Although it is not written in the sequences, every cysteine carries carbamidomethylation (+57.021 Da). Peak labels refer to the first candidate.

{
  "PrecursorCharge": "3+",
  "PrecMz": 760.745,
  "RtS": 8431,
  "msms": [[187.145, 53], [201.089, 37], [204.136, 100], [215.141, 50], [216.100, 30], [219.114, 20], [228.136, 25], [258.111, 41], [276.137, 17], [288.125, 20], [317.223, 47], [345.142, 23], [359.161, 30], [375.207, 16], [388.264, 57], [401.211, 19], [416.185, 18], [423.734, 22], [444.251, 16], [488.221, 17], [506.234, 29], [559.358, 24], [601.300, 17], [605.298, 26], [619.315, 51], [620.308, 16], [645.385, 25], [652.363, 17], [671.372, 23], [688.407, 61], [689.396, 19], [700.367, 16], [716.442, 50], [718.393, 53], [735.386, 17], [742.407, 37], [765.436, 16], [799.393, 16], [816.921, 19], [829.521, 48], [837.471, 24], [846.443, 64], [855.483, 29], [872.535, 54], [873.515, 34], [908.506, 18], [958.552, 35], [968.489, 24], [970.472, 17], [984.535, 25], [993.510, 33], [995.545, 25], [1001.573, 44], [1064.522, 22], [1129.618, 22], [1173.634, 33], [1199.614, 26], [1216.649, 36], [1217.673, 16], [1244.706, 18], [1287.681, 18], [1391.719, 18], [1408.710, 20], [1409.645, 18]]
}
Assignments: 187.145 a2; 201.089 int. EA; 204.136 y2; 215.141 b2; 216.100 int. SQ; 219.114 int. AF; 228.136 int. VQ; 258.111 int. QE; 276.137 int. QF; 317.223 y3; 345.142 int. SQE; 359.161 int. TGEA; 375.207 int. FVQ; 388.264 y4; 401.211 b4; 416.185 int. ASQE; 559.358 y5; 601.300 b6-H2O; 619.315 b6; 671.372 y6-NH3; 688.407 y6; 700.367 b7-H2O; 718.393 b7; 742.407 y7-NH3; 846.443 b8; 855.483 y8-NH3; 872.535 y8; 984.535 y9-NH3; 993.510 b9; 1001.573 y9; 1129.618 y10; 1199.614 y11-NH3; 1216.649 y11; 1287.681 y12; 1408.710 b13
Candidates:
1. ITGEAFVQFASQELAEK[Carbamyl]ALGK, probability 90%
Modified residues: carbamylation on K17 | Calculated mass: 2279.1798 Da | Backbone bonds with an ion: 15 of 20 | From protein: Heterogeneous nuclear ribonucleoprotein F (HNRNPF, P52597) | Order not shown by the fragments: I1-T2, G3-E4, A5-F6, L14-A15, G20-K21

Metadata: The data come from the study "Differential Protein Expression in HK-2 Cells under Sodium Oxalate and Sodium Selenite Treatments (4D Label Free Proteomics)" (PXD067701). In terms of species, the sample is from Homo sapiens. The sample: strain: HK-2; material: cells. The protease here was trypsin. Instrument = Q Exactive; fragmentation = HCD.